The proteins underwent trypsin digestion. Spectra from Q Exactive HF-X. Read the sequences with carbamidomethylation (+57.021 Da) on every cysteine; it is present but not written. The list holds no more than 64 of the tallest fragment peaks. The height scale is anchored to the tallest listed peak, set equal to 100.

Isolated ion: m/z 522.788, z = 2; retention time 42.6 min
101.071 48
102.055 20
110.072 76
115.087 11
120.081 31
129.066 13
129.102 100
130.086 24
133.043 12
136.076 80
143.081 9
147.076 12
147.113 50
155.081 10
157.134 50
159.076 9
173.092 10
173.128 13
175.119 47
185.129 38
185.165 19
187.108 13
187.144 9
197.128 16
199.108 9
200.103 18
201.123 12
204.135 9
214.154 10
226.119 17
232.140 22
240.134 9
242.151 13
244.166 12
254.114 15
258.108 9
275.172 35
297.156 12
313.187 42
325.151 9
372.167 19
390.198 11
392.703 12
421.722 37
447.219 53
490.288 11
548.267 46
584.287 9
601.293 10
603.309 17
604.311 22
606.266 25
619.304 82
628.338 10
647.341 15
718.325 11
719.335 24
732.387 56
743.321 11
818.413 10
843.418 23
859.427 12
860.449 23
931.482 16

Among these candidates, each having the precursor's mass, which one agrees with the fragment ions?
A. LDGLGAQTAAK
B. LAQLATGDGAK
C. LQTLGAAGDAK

Option B: LAQLATGDGAK.

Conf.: 99%
Explained peaks: 101.071 immonium Q, 129.102 y1-H2O, 130.086 y1-NH3, 147.113 y1, 157.134 a2, 185.129 b2, 201.123 y2-NH3, 275.172 y3, 313.187 b3, 390.198 y4, 421.722 y9-H2O++, 447.219 y5, 548.267 y6, 601.293 y7-H2O, 619.304 y7, 732.387 y8, 843.418 y9-NH3, 860.449 y9, 931.482 y10